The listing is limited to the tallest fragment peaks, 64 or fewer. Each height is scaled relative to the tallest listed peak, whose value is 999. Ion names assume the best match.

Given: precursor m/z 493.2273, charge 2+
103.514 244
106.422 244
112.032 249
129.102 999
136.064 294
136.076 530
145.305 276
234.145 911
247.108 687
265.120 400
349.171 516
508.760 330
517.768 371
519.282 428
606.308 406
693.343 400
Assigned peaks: y1-H2O = 129.102 | Imm-Y = 136.076 | y2 = 234.145 | a2 = 265.120 | y3 = 349.171 | y5 = 519.282 | y6 = 606.308 | y7 = 693.343
Proposed peptide: EYSSGIN[Deamidated]SK [0.99]
Modified residues: deamidation on N7 | Error: +0.0 ppm | Matched intensity: 63% | Bond coverage: 5 of 8 | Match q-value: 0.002 | Neutral mass: 984.440 Da | Order not shown by the fragments: E1-Y2, G5-I6, S8-K9

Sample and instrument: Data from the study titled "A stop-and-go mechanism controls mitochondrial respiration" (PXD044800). Sample source (organism): Saccharomyces cerevisiae. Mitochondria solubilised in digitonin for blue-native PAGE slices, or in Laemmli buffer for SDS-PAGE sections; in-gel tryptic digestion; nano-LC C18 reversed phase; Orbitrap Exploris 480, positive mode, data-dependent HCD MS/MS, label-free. Sample conditions: material: mitochondria. Protein cleavage by trypsin. Instrument: Orbitrap Exploris 480.